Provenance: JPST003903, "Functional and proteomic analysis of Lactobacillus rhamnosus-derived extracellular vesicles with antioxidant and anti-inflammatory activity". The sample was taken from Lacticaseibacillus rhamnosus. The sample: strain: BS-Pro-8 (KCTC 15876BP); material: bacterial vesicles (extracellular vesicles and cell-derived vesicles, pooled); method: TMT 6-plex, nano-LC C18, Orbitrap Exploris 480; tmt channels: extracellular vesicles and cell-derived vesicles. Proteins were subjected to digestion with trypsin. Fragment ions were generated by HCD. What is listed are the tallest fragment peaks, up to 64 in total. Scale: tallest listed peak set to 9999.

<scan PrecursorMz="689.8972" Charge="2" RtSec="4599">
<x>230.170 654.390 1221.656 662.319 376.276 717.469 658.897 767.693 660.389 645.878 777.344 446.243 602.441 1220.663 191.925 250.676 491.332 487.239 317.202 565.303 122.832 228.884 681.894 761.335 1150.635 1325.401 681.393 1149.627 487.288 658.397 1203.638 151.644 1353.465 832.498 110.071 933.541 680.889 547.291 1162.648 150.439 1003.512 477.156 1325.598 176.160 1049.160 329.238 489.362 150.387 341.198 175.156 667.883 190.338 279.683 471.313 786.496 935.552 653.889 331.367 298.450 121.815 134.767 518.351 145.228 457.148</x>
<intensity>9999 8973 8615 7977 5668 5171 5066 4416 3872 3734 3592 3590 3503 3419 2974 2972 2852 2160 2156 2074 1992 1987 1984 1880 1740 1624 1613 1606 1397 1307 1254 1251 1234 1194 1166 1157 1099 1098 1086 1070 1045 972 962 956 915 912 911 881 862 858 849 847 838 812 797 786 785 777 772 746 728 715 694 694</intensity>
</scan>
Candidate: [+229.1629]-SETN[+0.9840]DLLK[+229.1629] (confidence 99%)
Elemental formula: C54[13C]8H105N11[15N]2O21
Mass error: +3.0 ppm
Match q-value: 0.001
Residues whose order the peaks leave open: none
Assigned peaks:
- 230.170: whole tag
- 317.202: b1
- 376.276: y1
- 446.243: b2
- 489.362: y2
- 547.291: b3
- 602.441: y3
- 662.319: b4
- 680.889: prec-H2O++
- 681.393: prec-H2O++ M+1
- 681.894: prec-H2O++ M+2
- 717.469: y4
- 777.344: b5
- 832.498: y5
- 933.541: y6
- 1003.512: b7